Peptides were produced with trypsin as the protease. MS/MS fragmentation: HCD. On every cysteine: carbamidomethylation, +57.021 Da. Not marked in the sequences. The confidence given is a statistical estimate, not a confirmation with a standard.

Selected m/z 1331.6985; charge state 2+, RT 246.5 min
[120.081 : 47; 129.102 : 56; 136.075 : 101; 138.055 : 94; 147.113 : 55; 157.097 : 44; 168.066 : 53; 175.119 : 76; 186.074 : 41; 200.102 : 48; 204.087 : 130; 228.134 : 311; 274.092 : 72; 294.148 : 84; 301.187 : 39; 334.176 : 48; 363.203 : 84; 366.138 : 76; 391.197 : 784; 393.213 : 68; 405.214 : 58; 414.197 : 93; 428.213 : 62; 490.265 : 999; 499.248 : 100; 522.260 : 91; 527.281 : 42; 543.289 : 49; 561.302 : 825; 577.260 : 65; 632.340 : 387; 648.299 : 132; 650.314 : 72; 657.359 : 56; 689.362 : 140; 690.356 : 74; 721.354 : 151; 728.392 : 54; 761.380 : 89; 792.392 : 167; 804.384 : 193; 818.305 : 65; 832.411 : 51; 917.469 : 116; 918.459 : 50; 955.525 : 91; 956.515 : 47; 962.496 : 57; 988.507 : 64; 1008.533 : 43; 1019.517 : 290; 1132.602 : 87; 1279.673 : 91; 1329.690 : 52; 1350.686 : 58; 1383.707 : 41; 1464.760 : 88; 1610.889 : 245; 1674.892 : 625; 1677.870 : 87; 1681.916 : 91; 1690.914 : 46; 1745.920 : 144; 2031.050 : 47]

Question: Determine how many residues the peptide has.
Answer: Length: 26 residues.

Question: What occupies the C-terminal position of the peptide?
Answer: K (lysine).

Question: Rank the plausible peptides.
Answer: [+43.0058]-LAYVAAGDLAPINAFIGGLAAQEVM[+15.9949]K
Probability: 0.90

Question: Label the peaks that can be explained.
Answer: immonium F = 120.081, a1 = 129.102, immonium Y = 136.075, y1 = 147.113, b1 = 157.097, internal AQ = 200.102, b2 = 228.134, y2 = 294.148, internal AYV = 334.176, a3 = 363.203, b3 = 391.197, y3 = 393.213, internal AYVA = 405.214, internal AQEV = 428.213, b4 = 490.265, y4 = 522.260, b5-18 = 543.289, b5 = 561.302, b6 = 632.340, y5 = 650.314, y6-64 = 657.359, b7 = 689.362, y6 = 721.354, y7-64 = 728.392, y7 = 792.392, b8 = 804.384, b9 = 917.469, y10-64 = 955.525, y9 = 962.496, b10 = 988.507, y10 = 1019.517, y11 = 1132.602, y12 = 1279.673, y14 = 1464.760, y16-64 = 1610.889, y16 = 1674.892, y17-64 = 1681.916, y17 = 1745.920, y20 = 2031.050

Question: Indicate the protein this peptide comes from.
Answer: Ubiquitin-like modifier-activating enzyme 1 (UBA1, P22314), residues 386 to 411.